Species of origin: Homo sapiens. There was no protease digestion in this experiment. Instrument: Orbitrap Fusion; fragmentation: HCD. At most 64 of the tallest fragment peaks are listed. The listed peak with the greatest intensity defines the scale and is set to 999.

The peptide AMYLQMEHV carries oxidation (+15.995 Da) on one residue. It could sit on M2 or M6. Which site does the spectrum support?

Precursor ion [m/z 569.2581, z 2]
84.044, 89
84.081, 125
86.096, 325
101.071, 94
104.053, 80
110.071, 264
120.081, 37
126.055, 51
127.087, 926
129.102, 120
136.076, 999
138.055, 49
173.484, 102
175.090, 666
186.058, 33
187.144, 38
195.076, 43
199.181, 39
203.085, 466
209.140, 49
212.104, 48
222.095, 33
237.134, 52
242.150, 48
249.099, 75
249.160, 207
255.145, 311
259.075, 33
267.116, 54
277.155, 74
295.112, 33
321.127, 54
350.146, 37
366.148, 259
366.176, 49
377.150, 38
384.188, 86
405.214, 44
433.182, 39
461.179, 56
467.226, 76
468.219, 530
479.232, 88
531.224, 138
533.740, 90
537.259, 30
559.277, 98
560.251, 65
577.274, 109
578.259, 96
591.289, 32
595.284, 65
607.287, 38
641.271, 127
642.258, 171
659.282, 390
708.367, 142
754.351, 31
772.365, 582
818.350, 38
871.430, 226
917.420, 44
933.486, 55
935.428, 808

The location is M6: AMYLQM(+15.99)EHV. Evidence: y7++ at 468.219, y6 at 772.365 and y7 at 935.428. Fits M6. Does not fit M2.

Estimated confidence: firm, 99%
Ion assignments:
136.076 Imm-Y
935.428 y7
175.090 a2
772.365 y6
468.219 y7++
203.085 b2
659.282 y5
86.096 Imm-L/I
255.145 y2
110.071 Imm-H
366.148 b3
871.430 y7-CH4SO
249.160 int YL-CO
642.258 y5-NH3
708.367 y6-CH4SO
531.224 y4
641.271 y5-H2O
101.071 Imm-Q
533.740 y8++
84.044 Imm-E-H2O
479.232 b4
384.188 y3
104.053 Imm-M
467.226 y4-CH4SO
277.155 int YL
595.284 y5-CH4SO
560.251 prec-H2O++
267.116 int MY-CO
237.134 y2-H2O
366.176 y3-H2O
242.150 int LQ
405.214 int YLQ
917.420 y7-H2O
607.287 b5
295.112 int MY
754.351 y6-H2O
537.259 prec-CH4SO++